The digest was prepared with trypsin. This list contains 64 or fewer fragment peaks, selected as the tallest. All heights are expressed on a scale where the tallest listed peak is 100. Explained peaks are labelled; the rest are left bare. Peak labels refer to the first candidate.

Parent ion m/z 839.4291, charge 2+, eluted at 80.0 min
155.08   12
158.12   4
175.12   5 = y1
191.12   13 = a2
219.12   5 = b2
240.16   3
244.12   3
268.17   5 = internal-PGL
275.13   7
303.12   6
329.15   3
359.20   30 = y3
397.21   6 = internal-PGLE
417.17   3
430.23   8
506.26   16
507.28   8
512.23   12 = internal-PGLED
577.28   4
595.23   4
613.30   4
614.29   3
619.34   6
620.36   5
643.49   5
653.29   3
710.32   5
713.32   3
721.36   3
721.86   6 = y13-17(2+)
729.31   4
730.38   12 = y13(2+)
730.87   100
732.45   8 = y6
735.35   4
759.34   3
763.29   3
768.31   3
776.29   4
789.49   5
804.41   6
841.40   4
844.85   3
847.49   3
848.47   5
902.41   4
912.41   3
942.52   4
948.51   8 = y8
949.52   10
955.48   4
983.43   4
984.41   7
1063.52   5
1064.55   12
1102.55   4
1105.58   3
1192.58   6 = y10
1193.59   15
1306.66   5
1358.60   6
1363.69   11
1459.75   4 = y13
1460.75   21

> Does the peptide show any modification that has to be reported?
The answer is no.

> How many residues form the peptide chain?
The peptide has 15 residues.

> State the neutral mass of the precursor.
Result 1676.844 Da; calc: (m/z − 1.00728) × 2.

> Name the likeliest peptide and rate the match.
AFPGLEDTDLLFPSR (0.99)